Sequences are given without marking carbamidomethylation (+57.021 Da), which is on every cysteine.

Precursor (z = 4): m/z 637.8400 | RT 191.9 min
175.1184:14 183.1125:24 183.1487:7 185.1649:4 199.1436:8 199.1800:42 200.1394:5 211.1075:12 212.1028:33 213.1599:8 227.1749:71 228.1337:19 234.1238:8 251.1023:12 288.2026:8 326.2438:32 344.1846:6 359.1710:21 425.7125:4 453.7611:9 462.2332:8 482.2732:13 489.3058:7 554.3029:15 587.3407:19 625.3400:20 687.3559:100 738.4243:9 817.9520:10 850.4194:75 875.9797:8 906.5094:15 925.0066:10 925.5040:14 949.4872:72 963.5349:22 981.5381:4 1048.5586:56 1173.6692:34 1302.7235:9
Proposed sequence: LNPN(deam)FLVDFGKEPLGPALAHELR [75%]; alternatively LNPNFLVDFGKEPLGPALAHELR selected as M+1 [10%]
Protein's organism: Homo sapiens | Precursor neutral mass: 2547.331 Da
Ions assigned (first sequence):
175.1184 14 y1
183.1125 24 unassigned
183.1487 7 unassigned
185.1649 4 unassigned
199.1436 8 unassigned
199.1800 42 unassigned
200.1394 5 a2
211.1075 12 b2-NH3
212.1028 33 unassigned
213.1599 8 unassigned
227.1749 71 unassigned
228.1337 19 b2
234.1238 8 unassigned
251.1023 12 unassigned
288.2026 8 y2
326.2438 32 unassigned
344.1846 6 unassigned
359.1710 21 unassigned
425.7125 4 unassigned
453.7611 9 y8^2+
462.2332 8 int FGKE
482.2732 13 y9^2+
489.3058 7 unassigned
554.3029 15 y4
587.3407 19 y11^2+
625.3400 20 y5
687.3559 100 unassigned
738.4243 9 y6
817.9520 10 y15^2+
850.4194 75 unassigned
875.9797 8 unassigned
906.5094 15 y8
925.0066 10 y17^2+
925.5040 14 y17^2+ iso1
949.4872 72 unassigned
963.5349 22 y9
981.5381 4 y18^2+
1048.5586 56 unassigned
1173.6692 34 y11
1302.7235 9 y12

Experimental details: Organism(s): Homo sapiens. Sample conditions: material: saphenous vein tissue; clinical group: normal saphenous vein; extract: 0.5 M NaCl extract. Proteolysis: trypsin. The spectra were recorded with HCD fragmentation.